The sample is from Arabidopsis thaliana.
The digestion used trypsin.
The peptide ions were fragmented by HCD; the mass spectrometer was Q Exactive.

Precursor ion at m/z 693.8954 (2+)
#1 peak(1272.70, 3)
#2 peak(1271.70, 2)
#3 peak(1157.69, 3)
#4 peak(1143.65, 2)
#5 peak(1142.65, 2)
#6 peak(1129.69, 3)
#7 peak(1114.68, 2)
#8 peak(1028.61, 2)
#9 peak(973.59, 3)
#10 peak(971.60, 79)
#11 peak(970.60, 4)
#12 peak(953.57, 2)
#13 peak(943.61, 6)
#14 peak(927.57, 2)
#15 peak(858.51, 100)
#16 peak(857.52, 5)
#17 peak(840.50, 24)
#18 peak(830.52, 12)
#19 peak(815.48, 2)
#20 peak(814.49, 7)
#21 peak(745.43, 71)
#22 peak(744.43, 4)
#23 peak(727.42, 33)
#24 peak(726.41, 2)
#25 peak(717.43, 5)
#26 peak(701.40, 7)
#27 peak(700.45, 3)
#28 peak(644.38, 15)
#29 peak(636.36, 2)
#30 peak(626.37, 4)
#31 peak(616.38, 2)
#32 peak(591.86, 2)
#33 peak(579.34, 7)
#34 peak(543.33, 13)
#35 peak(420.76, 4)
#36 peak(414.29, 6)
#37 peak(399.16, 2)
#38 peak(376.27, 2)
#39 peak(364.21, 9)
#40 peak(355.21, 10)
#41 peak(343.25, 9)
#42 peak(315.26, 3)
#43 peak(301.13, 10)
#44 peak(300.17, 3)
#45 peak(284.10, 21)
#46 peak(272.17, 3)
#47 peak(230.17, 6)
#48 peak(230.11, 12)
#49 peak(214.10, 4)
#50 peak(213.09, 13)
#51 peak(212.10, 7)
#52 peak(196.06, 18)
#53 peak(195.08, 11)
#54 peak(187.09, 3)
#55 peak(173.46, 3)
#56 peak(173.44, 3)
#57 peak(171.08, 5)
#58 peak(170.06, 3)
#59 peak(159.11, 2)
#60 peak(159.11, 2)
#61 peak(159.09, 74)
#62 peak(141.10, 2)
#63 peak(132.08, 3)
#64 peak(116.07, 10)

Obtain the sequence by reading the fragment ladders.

A neutral mass of 1385.776 Da follows from the precursor at m/z 693.8954 with charge 2+.

b series read N-terminus first; origin at a proton (1.007):
b1 343.25: +342.24 = L/I with the terminal +229.16
b2 414.29: +71.04 = A
b3 543.33: +129.04 = E
b4 644.38: +101.05 = T
b5 745.43: +101.05 = T
b6 858.51: +113.08 = L/I
b7 971.60: +113.09 = L/I
b8 1157.69: +186.09 = W
Between the last b ion and the whole peptide (MH+ - H2O): 211.08 = a gap that fits N + P (order open)

These singly charged ions give only part of the sequence: [TMT6plex]-LAETTLLW(211.08 Da). Leu and Ile weigh the same, so both are written L.

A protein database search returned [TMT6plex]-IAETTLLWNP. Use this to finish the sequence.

211.08 Da is NP, whose residues add up to 211.096.
Total: 1385.776 Da calculated, 1385.776 Da from the precursor.

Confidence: 0.95
What each peak is: y(1) at 116.07 | Imm-W at 159.09 | y(2)-H2O at 212.10 | y(2)-NH3 at 213.09 | y(2) at 230.11 | tag ion at 230.17 | LW-CO internal at 272.17 | LW internal at 300.17 | WN internal at 301.13 | a(1) at 315.26 | b(1) at 343.25 | y(3)-NH3 at 399.16 | b(2) at 414.29 | b(3) at 543.33 | a(4) at 616.38 | b(4)-H2O at 626.37 | b(4) at 644.38 | a(5) at 717.43 | b(5)-H2O at 727.42 | b(5) at 745.43 | a(6) at 830.52 | b(6)-H2O at 840.50 | b(6) at 858.51 | a(7) at 943.61 | b(7) at 971.60 | a(8) at 1129.69 | b(8) at 1157.69